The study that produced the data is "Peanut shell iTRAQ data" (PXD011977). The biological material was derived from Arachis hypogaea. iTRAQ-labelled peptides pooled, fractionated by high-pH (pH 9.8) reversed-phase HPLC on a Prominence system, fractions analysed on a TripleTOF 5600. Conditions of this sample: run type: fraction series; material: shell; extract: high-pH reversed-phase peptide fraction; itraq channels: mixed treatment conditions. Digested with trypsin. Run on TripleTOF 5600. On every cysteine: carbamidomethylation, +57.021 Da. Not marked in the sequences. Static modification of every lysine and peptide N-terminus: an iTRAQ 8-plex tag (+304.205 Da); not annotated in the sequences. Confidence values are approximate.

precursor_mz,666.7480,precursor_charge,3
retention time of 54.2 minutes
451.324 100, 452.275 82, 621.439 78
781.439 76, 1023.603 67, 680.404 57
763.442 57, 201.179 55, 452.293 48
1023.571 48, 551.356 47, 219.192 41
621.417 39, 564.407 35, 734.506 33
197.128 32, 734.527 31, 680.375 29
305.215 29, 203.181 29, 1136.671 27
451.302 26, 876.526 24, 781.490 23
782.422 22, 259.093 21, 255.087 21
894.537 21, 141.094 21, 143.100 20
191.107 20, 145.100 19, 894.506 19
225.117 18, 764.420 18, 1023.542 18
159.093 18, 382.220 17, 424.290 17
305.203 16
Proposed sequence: FVETIELQIGLK
Conf.: 99%
Not ruled out: nothing close
Modifications: only the fixed ones; Molecular formula: C79[13C]14H156N20[15N]2O25; Matched intensity: 49%; Bond coverage: 11 of 11; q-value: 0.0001; Residues whose order the peaks leave open: none
Assignments:
451.324 100 y1+, 452.275 82 b1+, 621.439 78 unknown
781.439 76 b4+, 1023.603 67 unknown, 680.404 57 b3+
763.442 57 b4-H2O+, 201.179 55 unknown, 452.293 48 unknown
1023.571 48 b6+, 551.356 47 b2+, 219.192 41 unknown
621.417 39 y3+, 564.407 35 y2+, 734.506 33 y4+
197.128 32 unknown, 734.527 31 unknown, 680.375 29 unknown
305.215 29 whole tag, 203.181 29 unknown, 1136.671 27 b7+
451.302 26 unknown, 876.526 24 b5-H2O+, 781.490 23 unknown
782.422 22 unknown, 259.093 21 unknown, 255.087 21 unknown
894.537 21 b5+, 141.094 21 unknown, 143.100 20 unknown
191.107 20 unknown, 145.100 19 unknown, 894.506 19 unknown
225.117 18 unknown, 764.420 18 unknown, 1023.542 18 unknown
159.093 18 unknown, 382.220 17 unknown, 424.290 17 a1+
305.203 16 unknown